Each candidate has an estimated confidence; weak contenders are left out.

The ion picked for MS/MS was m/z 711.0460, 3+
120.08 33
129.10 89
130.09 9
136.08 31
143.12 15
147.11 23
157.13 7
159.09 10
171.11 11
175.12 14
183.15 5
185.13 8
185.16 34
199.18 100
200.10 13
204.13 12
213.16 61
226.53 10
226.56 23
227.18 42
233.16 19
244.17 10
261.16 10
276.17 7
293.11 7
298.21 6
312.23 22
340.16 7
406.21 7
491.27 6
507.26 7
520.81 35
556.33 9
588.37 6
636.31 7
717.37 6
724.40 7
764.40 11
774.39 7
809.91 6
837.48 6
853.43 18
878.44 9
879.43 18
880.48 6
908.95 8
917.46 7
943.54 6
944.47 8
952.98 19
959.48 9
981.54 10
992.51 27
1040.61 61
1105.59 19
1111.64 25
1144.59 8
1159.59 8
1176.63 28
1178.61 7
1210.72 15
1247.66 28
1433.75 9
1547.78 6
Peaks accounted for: 147.11 = y_1 +K, 406.21 = y_3 +C[Carbamidomethyl]V, 507.26 = y_4 +T, 764.40 = y_6 +KE, 879.43 = y_7 +D, 992.51 = y_8 +L, 1105.59 = y_9 +I, 1176.63 = y_10 +A, 1247.66 = y_11 +A, 1433.75 = y_12 +W, 717.37 = y_12^2, 1547.78 = y_13 +N, 774.39 = y_13^2, 809.91 = y_14^2 +A, 853.43 = y_15^2 +S, 917.46 = y_16^2 +Q, 952.98 = y_17^2 +A, 227.18 = b_2 +II, 298.21 = b_3 +A, 129.10 = y_1-H2O, 130.09 = y_1-NH3, 1159.59 = y_10-NH3, 908.95 = y_16-NH3^2, 944.47 = y_17-NH3^2, 199.18 = a_2, 159.09 = imm. W
Likeliest peptide: IIAQSANWAAILDKETC[Carbamidomethyl]VK (confident)
Modifications: carbamidomethylation on C17 | Molecular formula: C94H155N25O29S | Theoretical neutral mass: 2130.1143 Da | Intensity explained: 47% | Backbone bonds with an ion: 15 of 18 | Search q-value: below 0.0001 | Protein: ABC-type dipeptide transport system, periplasmic component (Ferpe_0761, H9UBI5) | Protein positions: 205-223 | Organism: Fervidobacterium pennivorans | Precursor neutral mass: 2130.116 Da | Specificity: one end was not made by the enzyme | Residues the ladder does not order: K14-E15, C17-V18

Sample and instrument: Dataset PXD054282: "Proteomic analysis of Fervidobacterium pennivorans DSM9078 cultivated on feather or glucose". Organism of origin: Fervidobacterium pennivorans DSM 9078. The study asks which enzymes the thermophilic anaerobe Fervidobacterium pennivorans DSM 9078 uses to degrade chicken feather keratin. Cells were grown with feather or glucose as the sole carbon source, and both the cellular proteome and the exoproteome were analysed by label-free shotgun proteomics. Conditions of this sample: strain: DSM 9078; genome: CP003260. Proteins were digested with trypsin. Acquisition instrument: Orbitrap Exploris 480.